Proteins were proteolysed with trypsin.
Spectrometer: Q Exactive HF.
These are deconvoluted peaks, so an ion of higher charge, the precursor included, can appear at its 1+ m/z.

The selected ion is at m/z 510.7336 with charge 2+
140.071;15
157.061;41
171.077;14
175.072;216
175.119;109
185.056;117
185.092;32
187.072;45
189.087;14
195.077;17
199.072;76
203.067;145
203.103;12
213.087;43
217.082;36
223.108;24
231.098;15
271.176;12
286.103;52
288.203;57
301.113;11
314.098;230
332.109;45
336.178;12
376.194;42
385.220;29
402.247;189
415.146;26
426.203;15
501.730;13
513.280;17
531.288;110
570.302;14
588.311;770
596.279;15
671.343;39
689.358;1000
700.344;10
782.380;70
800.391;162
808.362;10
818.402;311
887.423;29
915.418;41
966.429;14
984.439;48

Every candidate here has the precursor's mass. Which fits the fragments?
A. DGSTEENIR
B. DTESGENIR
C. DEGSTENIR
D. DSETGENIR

D = DSETGENIR. The number of matched b and y ions is 4 for A, 6 for B, 4 for C and 9 for D.

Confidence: near certain, 99%
Peak labels: 175.07 a2+, 175.12 y1+, 185.06 b2-H2O+, 187.07 internal GE, 189.09 internal SE-CO, 199.07 internal SE-H2O, 203.07 b2+, 203.10 internal ET-CO, 213.09 internal ET-H2O, 217.08 internal SE, 231.10 internal ET, 271.18 y2-NH3+, 288.20 y2+, 301.11 internal GEN, 314.10 b3-H2O+, 332.11 b3+, 336.18 y6-H2O++, 385.22 y3-NH3+, 402.25 y3+, 415.15 b4-H2O+, 501.73 precursor-H2O++, 513.28 y4-H2O+, 531.29 y4+, 570.30 y5-H2O+, 588.31 y5+, 671.34 y6-H2O+, 689.36 y6+, 800.39 y7-H2O+, 818.40 y7+, 887.42 y8-H2O+